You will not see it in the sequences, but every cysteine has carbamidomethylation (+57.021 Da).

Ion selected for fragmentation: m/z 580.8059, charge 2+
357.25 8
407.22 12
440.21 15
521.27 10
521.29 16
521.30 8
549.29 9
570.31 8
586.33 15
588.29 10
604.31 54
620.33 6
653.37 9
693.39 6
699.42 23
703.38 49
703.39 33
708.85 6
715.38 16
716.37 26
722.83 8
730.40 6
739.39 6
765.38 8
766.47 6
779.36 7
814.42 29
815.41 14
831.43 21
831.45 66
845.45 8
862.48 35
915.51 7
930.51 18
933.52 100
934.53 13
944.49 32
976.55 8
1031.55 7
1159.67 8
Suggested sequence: ETVQVSCLPK (high, 99%)
Mods: only the fixed ones
Formula: C49H85N13O17S
Error: +5.6 ppm
Intensity explained: 35%
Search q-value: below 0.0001
Taxon: Chryseobacterium nematophagum
Measured neutral mass: 1159.597 Da
Stretches of unproven order: S6-C7, L8-K10
Fragment annotation:
y(3): 357.25
y(5): 604.31
y(6): 703.38
y(7): 831.45
y(8): 930.51
y(9): 1031.55
y(7)-NH3: 814.42
y(7)-H2O²⁺: 407.22
b(4)-H2O: 440.21

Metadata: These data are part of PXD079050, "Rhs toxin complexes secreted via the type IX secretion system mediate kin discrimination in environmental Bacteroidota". The sample originates from Chryseobacterium nematophagum. Proteins were cut into peptides with trypsin. Instrument for these spectra: timsTOF HT.